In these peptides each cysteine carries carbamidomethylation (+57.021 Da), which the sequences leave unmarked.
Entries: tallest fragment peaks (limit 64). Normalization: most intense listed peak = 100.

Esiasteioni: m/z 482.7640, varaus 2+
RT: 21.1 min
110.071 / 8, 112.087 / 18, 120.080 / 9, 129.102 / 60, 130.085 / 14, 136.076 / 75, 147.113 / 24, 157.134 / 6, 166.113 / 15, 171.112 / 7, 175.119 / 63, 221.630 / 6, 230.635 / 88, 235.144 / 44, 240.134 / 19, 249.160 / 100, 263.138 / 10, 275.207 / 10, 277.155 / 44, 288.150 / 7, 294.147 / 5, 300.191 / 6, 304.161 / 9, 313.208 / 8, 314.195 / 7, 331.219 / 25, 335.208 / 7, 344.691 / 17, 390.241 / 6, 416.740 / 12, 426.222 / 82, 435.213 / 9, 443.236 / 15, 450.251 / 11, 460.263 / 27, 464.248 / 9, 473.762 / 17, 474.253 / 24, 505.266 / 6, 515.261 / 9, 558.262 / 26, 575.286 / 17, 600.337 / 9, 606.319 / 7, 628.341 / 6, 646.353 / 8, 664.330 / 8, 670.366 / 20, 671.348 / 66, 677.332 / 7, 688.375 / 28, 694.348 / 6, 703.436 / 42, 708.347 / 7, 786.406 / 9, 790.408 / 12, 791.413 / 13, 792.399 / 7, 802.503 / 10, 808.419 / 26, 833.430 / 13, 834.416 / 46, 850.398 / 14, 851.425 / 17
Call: IYLDERR 0.99
Formula: C42H69N13O13
Theoretical neutral mass: 963.5138 Da
Error: -0.3 ppm
Bond coverage: 6 of 6
Precursor neutral mass: 963.513 Da
Stretches of unproven order: none
Ions assigned:
110.071 / 8 = ?, 112.087 / 18 = immonium R-17, 120.080 / 9 = ?, 129.102 / 60 = ?, 130.085 / 14 = ?, 136.076 / 75 = immonium Y, 147.113 / 24 = ?, 157.134 / 6 = ?, 166.113 / 15 = ?, 171.112 / 7 = ?, 175.119 / 63 = y1, 221.630 / 6 = ?, 230.635 / 88 = ?, 235.144 / 44 = ?, 240.134 / 19 = ?, 249.160 / 100 = a2, 263.138 / 10 = ?, 275.207 / 10 = ?, 277.155 / 44 = b2, 288.150 / 7 = y4(2+), 294.147 / 5 = ?, 300.191 / 6 = ?, 304.161 / 9 = ?, 313.208 / 8 = y2-18, 314.195 / 7 = y2-17, 331.219 / 25 = y2, 335.208 / 7 = ?, 344.691 / 17 = y5(2+), 390.241 / 6 = b3, 416.740 / 12 = ?, 426.222 / 82 = y6(2+), 435.213 / 9 = ?, 443.236 / 15 = y3-17, 450.251 / 11 = ?, 460.263 / 27 = y3, 464.248 / 9 = ?, 473.762 / 17 = parent-18(2+), 474.253 / 24 = parent-17(2+), 505.266 / 6 = b4, 515.261 / 9 = ?, 558.262 / 26 = y4-17, 575.286 / 17 = y4, 600.337 / 9 = ?, 606.319 / 7 = ?, 628.341 / 6 = ?, 646.353 / 8 = ?, 664.330 / 8 = ?, 670.366 / 20 = y5-18, 671.348 / 66 = y5-17, 677.332 / 7 = ?, 688.375 / 28 = y5, 694.348 / 6 = ?, 703.436 / 42 = ?, 708.347 / 7 = ?, 786.406 / 9 = ?, 790.408 / 12 = b6, 791.413 / 13 = ?, 792.399 / 7 = ?, 802.503 / 10 = ?, 808.419 / 26 = ?, 833.430 / 13 = y6-18, 834.416 / 46 = y6-17, 850.398 / 14 = ?, 851.425 / 17 = ?

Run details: The sample: run type: standard. The method of fragmentation was HCD. These are synthetic peptides, not a digest.